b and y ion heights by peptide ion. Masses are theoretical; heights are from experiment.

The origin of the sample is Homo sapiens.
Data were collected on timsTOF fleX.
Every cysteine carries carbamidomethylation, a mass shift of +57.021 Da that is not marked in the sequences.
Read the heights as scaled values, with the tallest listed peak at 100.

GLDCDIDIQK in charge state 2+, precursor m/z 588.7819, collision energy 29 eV
388.255 80 (y3)
503.282 69 (y4)
561.197 29 (b5)
616.366 48 (y5)
731.393 53 (y6)
789.308 31 (b7)
891.424 100 (y7)
1006.451 65 (y8)
1030.451 40 (b9)

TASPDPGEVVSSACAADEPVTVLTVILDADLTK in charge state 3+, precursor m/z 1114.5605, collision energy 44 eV
361.245 67 (y3)
472.204 11 (b5)
476.271 55 (y4)
547.309 65 (y5)
569.257 65 (b6)
662.336 58 (y6)
755.321 63 (b8)
775.420 64 (y7)
799.474 38 (y15^2)
854.389 53 (b9)
888.504 61 (y8)
953.457 58 (b10)
987.572 25 (y9)
1040.490 38 (b11)
1072.561 91 (y20^2)
1088.620 100 (y10)
1127.521 86 (b12)
1198.559 22 (b13)
1201.704 22 (y11)
1244.646 94 (y24^2)
1300.772 45 (y12)
1358.589 42 (b14)
1401.820 20 (y13)
1429.626 25 (b15)

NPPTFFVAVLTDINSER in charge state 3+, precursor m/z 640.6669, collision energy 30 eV
618.321 100 (y5)
733.348 48 (y6)
803.409 42 (b7)
834.395 62 (y7)
874.446 58 (b8)
947.479 72 (y8)
973.514 29 (b9)

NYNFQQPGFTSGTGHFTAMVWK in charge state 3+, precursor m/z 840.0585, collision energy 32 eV
278.114 86 (b2)
392.156 50 (b3)
538.771 67 (y9^2)
539.225 35 (b4)
667.283 74 (b5)
711.845 38 (y13^2)
795.342 100 (b6)
813.890 40 (y15^2)
862.417 94 (y16^2)
882.454 28 (y7)
892.395 19 (b7)
926.446 48 (y17^2)
949.416 51 (b8)
990.475 53 (y18^2)
1064.010 78 (y19^2)
1096.485 19 (b9)
1121.031 56 (y20^2)